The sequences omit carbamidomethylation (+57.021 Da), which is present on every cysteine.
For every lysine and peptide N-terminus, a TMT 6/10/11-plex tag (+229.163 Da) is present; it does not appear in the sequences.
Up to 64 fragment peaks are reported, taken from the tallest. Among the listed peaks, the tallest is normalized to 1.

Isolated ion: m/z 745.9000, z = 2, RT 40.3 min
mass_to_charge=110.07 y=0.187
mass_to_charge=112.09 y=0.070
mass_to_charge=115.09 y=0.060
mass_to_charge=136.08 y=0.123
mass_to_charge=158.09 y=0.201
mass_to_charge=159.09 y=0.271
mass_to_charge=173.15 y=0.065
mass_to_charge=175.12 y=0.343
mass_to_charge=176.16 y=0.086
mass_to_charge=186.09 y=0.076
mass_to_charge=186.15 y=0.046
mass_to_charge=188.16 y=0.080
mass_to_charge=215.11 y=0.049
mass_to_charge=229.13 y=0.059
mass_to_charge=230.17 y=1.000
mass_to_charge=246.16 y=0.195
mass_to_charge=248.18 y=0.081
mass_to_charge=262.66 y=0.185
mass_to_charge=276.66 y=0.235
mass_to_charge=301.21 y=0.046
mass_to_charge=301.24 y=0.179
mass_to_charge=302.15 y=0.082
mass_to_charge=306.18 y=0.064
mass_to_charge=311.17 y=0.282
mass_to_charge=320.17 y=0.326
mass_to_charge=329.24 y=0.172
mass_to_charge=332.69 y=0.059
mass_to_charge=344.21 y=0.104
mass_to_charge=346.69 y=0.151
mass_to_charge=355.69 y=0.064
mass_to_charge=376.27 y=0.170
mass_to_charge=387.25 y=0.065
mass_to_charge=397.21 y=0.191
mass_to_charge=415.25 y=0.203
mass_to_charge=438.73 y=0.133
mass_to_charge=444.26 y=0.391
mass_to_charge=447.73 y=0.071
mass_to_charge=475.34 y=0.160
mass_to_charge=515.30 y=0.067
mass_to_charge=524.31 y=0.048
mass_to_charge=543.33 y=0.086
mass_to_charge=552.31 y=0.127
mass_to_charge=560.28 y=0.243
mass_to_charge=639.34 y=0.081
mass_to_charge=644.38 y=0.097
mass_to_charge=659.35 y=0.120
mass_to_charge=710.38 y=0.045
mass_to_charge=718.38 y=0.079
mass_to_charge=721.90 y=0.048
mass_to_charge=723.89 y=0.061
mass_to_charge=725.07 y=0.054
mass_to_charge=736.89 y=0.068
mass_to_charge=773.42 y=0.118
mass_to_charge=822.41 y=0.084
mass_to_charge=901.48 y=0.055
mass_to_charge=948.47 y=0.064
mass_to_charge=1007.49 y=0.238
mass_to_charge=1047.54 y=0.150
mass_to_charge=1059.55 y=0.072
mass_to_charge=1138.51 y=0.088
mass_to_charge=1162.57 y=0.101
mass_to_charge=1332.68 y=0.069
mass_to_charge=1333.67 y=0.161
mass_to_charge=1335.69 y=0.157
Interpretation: VDVTEQTGLSGR
ID confidence: 99%
Modifications: only the fixed ones
Calculated mass: 1489.7939 Da
Error: -5.7 ppm
Intensity explained: 38%
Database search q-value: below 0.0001
From protein: Thioredoxin-related transmembrane protein 1 (Tmx1, Q8VBT0)
Species: Mus musculus
Measured neutral mass: 1489.785 Da
Assignments: 175.12 y1, 718.38 y7, 948.47 y9, 1047.54 y10, 1162.57 y11, 329.24 b1, 444.26 b2, 543.33 b3, 644.38 b4, 773.42 b5, 901.48 b6, 1059.55 b8, 158.09 y1-17, 215.11 y2-17, 302.15 y3-17, 301.24 a1, 736.89 p-18(2+), 112.09 Imm-R-17, 230.17 cleaved tag

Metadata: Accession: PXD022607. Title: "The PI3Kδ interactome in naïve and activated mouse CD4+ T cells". Taxon: Mus musculus. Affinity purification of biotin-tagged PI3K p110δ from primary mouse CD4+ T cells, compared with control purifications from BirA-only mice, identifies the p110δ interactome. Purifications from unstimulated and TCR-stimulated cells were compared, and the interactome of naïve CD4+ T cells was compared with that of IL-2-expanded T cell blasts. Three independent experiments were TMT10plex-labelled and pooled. Conditions of this sample: material: CD4+ T cell blasts; extract: streptavidin affinity purification; mixed: p110δ-AviTag vs control pull-down, unstimulated vs TCR-stimulated. The digestion used trypsin. Spectra were acquired by HCD fragmentation; the instrument was Q Exactive Plus.